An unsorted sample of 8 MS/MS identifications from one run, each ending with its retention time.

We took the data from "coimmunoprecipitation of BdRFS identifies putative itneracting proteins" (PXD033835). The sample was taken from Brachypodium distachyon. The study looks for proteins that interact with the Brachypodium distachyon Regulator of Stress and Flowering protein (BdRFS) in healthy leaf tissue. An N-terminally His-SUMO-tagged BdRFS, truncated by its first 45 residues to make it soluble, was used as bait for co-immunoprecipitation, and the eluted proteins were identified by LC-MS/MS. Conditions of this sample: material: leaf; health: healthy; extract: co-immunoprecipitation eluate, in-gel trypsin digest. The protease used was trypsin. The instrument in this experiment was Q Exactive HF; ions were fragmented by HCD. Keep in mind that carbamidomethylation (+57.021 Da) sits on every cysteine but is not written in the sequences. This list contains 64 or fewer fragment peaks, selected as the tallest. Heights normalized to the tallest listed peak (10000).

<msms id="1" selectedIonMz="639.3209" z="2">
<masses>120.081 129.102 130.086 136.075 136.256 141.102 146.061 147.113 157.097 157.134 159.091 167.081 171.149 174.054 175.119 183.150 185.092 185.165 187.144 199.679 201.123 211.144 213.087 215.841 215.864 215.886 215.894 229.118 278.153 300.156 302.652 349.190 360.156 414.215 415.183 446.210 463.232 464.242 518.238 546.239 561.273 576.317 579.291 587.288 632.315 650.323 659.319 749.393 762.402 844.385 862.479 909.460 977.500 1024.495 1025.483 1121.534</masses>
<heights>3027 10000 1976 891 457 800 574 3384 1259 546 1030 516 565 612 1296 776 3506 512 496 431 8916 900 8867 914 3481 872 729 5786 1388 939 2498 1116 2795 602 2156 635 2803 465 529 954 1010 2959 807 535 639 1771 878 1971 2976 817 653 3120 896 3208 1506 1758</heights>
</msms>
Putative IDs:
#1 GVPDFWLNAMK (0.99)
Fragment annotation: y1 147.113; y2 278.153; y3 349.190; y4 463.232; y5 576.317; y6 762.402; y7 909.460; y8 1024.495; y9 1121.534; y9 2+ 561.273; b2 157.097; y1-NH3 130.086; y4-NH3 446.210; a2 129.102; internal PDF 360.156; internal WLN 414.215; internal PDFWL 659.319; Imm-F 120.081; Imm-W 159.091
Retention time: 29.0 min

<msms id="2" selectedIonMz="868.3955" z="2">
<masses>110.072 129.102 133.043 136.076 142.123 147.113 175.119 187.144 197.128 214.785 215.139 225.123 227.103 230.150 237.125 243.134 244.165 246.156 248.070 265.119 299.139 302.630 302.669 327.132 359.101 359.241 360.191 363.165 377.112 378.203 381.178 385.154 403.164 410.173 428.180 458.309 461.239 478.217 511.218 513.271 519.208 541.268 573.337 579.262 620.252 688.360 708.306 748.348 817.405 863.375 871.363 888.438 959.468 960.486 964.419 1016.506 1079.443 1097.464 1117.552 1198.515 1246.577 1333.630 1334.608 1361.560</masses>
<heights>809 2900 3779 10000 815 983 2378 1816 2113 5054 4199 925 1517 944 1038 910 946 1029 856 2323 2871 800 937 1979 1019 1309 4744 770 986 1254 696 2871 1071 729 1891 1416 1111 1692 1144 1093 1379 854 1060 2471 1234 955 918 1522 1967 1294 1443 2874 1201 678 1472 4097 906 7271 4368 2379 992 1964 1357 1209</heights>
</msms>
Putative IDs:
#1 ELCSETGAAEDDVLAR (0.99)
Fragment annotation: y1 175.119; y2 246.156; y3 359.241; y4 458.309; y5 573.337; y6 688.360; y7 817.405; y8 888.438; y9 959.468; y10 1016.506; y11 1117.552; y12 1246.577; y13 1333.630; b2 243.134; b3 403.164; b2-H2O 225.123; b3-H2O 385.154; a2 215.139; internal CSE-H2O 359.101; internal CSE 377.112; Imm-C(cam) 133.043
Retention time: 16.7 min

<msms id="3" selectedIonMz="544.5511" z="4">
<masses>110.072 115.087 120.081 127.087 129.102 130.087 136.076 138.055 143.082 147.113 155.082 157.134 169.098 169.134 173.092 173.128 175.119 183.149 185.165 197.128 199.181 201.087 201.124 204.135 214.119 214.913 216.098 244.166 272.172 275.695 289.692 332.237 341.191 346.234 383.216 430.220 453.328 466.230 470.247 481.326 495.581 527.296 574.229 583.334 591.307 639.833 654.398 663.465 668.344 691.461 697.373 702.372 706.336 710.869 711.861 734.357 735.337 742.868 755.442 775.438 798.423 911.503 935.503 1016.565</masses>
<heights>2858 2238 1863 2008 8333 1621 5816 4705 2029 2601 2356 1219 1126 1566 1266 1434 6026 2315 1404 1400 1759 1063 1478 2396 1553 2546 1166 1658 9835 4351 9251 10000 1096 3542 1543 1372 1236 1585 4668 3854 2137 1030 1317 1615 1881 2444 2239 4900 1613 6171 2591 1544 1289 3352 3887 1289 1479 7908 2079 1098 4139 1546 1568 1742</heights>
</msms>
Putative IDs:
#1 KRPVPIPGSGM[+15.9949]QLTNISHAR (0.99)
Fragment annotation: y1 175.119; y3 383.216; y4 470.247; y5 583.334; y6 697.373; y7 798.423; y8 911.503; y14 2+ 742.868; y14 3+ 495.581; b4 481.326; b5 2+ 289.692; b6 691.461; b6 2+ 346.234; y14-CH4SO 2+ 710.869; y14-NH3 2+ 734.357; a4 453.328; a6 663.465; internal PGSGM[+15.9949]Q 574.229; Imm-H 110.072
Retention time: 9.4 min

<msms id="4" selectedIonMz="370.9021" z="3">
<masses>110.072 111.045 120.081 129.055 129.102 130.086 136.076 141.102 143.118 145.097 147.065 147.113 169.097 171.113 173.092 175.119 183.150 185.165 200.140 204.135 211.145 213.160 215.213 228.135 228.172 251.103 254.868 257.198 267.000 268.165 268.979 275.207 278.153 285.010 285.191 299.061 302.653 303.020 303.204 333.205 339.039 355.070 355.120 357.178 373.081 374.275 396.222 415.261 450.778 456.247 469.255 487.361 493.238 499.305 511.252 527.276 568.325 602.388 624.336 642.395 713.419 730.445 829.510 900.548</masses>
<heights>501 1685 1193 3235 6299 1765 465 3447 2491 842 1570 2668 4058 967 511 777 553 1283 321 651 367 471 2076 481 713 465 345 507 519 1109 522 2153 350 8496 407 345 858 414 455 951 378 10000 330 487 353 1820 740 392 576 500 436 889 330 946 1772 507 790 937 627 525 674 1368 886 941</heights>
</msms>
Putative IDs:
#1 IPAVQDLVKK (0.99)
Fragment annotation: y1 147.113; y2 275.207; y3 374.275; y4 487.361; y5 602.388; y6 730.445; y7 829.510; y7 2+ 415.261; y8 900.548; y8 2+ 450.778; y9 2+ 499.305; y9 3+ 333.205; b2 211.145; b6 624.336; y1-H2O 129.102; y1-NH3 130.086; y2-H2O 257.198; y6-NH3 713.419; a2 183.150; internal PAV 268.165; internal QDL 357.178; internal PAVQ 396.222; internal VQDL 456.247; internal PAVQD 511.252
Retention time: 15.1 min

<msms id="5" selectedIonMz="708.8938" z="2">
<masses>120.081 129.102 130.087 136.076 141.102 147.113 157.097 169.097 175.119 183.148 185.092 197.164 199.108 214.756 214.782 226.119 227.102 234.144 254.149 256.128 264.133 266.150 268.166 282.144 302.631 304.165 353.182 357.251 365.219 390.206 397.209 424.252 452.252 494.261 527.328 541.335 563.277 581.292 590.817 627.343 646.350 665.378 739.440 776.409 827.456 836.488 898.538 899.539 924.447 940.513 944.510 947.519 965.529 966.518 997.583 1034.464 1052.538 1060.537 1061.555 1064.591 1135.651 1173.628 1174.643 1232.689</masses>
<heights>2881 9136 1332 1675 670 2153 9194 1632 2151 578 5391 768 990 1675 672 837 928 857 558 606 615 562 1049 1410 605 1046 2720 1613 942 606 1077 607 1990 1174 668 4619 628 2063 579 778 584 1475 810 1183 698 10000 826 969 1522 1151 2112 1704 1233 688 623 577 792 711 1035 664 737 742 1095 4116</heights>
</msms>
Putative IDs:
#1 SPPAVEPPTPPLSK (0.99)
Fragment annotation: y1 147.113; y2 234.144; y5 541.335; y7 739.440; y8 836.488; y9 965.529; y10 1064.591; y11 1135.651; y12 1232.689; y13 2+ 665.378; b2 185.092; b3 282.144; b4 353.182; b5 452.252; b6 581.292; y1-H2O 129.102; y1-NH3 130.087; y9-H2O 947.519; b3-H2O 264.133; b6-H2O 563.277; b11-H2O 1052.538; a2 157.097; a3 254.149; internal PA-CO 141.102; internal PA 169.097; internal PT 199.108; internal EP 227.102; internal PPA 266.150; internal PAV 268.166; internal PPAV 365.219; internal PAVE 397.209; internal PPAVE 494.261
Retention time: 16.9 min

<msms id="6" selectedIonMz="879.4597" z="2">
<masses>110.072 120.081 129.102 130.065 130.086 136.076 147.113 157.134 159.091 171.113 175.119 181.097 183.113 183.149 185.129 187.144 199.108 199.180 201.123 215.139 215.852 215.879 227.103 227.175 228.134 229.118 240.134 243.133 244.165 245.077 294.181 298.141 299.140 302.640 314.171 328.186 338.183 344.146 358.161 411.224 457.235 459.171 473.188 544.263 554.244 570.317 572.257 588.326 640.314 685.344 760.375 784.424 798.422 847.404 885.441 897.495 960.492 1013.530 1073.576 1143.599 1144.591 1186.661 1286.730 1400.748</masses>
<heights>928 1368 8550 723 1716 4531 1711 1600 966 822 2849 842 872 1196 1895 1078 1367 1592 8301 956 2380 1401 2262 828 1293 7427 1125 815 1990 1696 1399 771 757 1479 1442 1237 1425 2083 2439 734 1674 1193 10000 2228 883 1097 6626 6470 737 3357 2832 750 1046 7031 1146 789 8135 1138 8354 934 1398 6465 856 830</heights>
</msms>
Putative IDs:
#1 DIEDVIILSGDHLYR (0.99)
Fragment annotation: y1 175.119; y2 338.183; y4 588.326; y6 760.375; y7 847.404; y8 960.492; y9 1073.576; y10 1186.661; y12 1400.748; b2 229.118; b3 358.161; b4 473.188; b5 572.257; b6 685.344; b7 798.422; y4-H2O 570.317; b5-H2O 554.244; a2 201.123; a5 544.263; internal II-CO 199.180; internal IE-CO 215.139; internal II 227.175; internal IE 243.133; internal ED 245.077; internal DVI 328.186; internal EDV 344.146; Imm-H 110.072; Imm-Y 136.076
Retention time: 27.2 min

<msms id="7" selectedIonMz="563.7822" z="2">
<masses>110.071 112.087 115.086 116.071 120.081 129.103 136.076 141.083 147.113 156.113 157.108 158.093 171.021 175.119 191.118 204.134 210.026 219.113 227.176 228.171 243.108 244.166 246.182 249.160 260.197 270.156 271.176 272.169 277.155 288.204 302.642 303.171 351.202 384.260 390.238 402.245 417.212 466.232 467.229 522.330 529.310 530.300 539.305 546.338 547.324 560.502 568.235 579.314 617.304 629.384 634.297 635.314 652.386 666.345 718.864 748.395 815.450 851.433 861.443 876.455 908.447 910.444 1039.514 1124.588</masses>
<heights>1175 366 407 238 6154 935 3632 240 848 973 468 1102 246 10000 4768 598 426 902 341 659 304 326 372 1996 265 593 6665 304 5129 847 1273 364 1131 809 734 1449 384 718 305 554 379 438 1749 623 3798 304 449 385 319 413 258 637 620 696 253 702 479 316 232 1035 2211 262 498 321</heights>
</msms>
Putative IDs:
#1 AFGGQSLDFGK (0.99)
Fragment annotation: y1 147.113; y2 204.134; y3 351.202; y4 466.232; y5 579.314; y6 666.345; y8 851.433; y9 908.447; b2 219.113; y1-H2O 129.103; y8-H2O 2+ 417.212; a2 191.118; internal GGQ 243.108; Imm-F 120.081
Retention time: 17.8 min

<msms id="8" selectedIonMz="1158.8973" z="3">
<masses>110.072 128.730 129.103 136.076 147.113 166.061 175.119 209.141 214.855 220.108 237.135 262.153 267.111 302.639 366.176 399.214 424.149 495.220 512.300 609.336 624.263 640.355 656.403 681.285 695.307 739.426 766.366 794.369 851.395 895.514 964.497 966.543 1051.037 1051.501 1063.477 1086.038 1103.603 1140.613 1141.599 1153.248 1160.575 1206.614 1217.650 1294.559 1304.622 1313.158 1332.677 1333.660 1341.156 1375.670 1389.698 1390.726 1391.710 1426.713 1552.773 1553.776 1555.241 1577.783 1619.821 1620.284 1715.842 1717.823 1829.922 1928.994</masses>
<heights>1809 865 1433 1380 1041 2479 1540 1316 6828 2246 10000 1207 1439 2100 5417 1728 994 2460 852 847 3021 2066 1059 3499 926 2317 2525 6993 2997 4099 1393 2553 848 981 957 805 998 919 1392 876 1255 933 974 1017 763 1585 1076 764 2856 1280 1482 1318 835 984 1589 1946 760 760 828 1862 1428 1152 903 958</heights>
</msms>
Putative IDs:
#1 VHEEEGIGPDQLAGDVLYYGDNHAGVVQLHSR (0.99)
Fragment annotation: y1 175.119; y2 262.153; y3 399.214; y4 512.300; y5 640.355; y6 739.426; y8 895.514; y9 966.543; y10 1103.603; y11 1217.650; y11 2+ 609.336; y12 1332.677; y13 1389.698; y14 1552.773; y15 1715.842; y17 2+ 964.497; y20 2+ 1086.038; y22 2+ 1206.614; y25 2+ 1341.156; y29 2+ 1555.241; b2 237.135; b3 366.176; b4 495.220; b5 624.263; b6 681.285; b7 794.369; b8 851.395; b10 1063.477; b12 1304.622; b13 1375.670; a2 209.141; internal HE 267.111; Imm-H 110.072; Imm-Y 136.076; y14 isotope 1553.776
Retention time: 24.3 min